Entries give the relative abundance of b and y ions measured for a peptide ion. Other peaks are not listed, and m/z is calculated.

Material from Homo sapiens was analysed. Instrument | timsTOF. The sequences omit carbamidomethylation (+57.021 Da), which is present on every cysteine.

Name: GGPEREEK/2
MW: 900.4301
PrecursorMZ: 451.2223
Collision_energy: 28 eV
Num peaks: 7
405.198 862 y3
497.247 768 b5
561.299 473 y4
626.289 768 b6
690.342 999 y5
755.332 442 b7
844.416 505 y7

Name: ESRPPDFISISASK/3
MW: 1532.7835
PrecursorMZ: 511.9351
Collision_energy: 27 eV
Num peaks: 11
234.145 283 y2
392.214 999 y4
505.298 180 y5
567.289 244 b5
592.330 746 y6
659.362 273 y12^2
682.315 599 b6
694.346 717 b13^2
705.414 44 y7
829.384 229 b7
942.468 268 b8

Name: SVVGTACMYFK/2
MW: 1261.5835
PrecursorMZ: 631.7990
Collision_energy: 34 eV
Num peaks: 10
286.176 866 b3
294.181 685 y2
457.245 466 y3
588.285 504 y4
675.313 190 b7
748.316 342 y5
819.353 390 y6
920.400 619 y7
977.422 999 y8
1076.490 447 y9

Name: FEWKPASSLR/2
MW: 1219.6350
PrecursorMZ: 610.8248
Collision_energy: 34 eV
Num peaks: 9
463.198 231 b3
533.304 215 y5
591.293 208 b4
630.357 999 y6
688.345 27 b5
758.452 175 y7
944.531 52 y8
1046.531 105 b9
1073.574 132 y9

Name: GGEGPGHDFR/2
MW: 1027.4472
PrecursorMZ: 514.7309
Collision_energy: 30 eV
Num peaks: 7
301.114 999 b4
322.187 699 y2
437.214 942 y3
631.295 714 y5
707.274 599 b8
728.347 657 y6
785.369 357 y7

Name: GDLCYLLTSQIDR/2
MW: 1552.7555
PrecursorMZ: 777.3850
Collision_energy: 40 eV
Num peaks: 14
286.140 485 b3
403.230 450 y3
446.170 427 b4
531.289 146 y4
609.234 286 b5
618.321 555 y5
719.368 549 y6
722.318 508 b6
832.452 999 y7
835.402 257 b7
936.450 123 b8
945.536 374 y8
1108.600 397 y9
1268.630 263 y10

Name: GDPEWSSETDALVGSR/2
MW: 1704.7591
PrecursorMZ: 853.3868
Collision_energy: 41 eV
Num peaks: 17
262.151 386 y2
319.172 593 y3
399.151 475 b4
418.241 469 y4
531.325 593 y5
585.230 379 b5
602.362 489 y6
672.262 551 b6
717.389 503 y7
759.294 62 b7
818.437 999 y8
888.337 255 b8
947.479 558 y9
1034.511 572 y10
1121.543 820 y11
1307.623 145 y12
1436.665 227 y13

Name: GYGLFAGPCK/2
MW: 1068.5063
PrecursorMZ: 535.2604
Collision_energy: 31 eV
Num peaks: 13
221.092 158 b2
278.114 579 b3
307.143 230 y2
391.198 114 b4
404.196 603 y3
461.218 841 y4
532.255 810 y5
538.266 177 b5
609.303 87 b6
666.325 112 b7
679.323 999 y6
792.407 264 y7
849.429 757 y8

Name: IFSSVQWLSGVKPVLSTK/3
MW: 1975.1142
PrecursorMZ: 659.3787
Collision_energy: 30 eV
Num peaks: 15
248.160 514 y2
261.160 304 b2
348.192 861 b3
435.224 261 b4
448.277 492 y4
644.398 333 y6
721.922 767 y13^2
771.456 384 y14^2
772.493 999 y7
814.972 413 y15^2
858.488 984 y16^2
864.988 644 b16^2
928.583 188 y9
932.022 500 y17^2
1128.699 275 y11

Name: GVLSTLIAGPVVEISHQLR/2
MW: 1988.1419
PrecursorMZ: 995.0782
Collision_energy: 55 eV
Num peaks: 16
288.203 999 y2
357.213 740 b4
416.262 250 y3
458.261 930 b5
553.320 551 y4
571.345 715 b6
640.353 215 y5
684.429 405 b7
753.437 698 y6
755.466 629 b8
882.479 353 y7
1177.669 474 y10
1234.690 680 y11
1236.720 155 b13
1305.727 77 y12
1418.811 77 y13

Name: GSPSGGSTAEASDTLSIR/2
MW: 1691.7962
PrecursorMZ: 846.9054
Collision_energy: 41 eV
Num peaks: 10
589.367 761 y5
631.268 514 b8
702.305 999 b9
704.394 109 y6
791.426 534 y7
831.348 870 b10
862.463 772 y8
1062.543 89 y10
1163.590 277 y11
1250.622 455 y12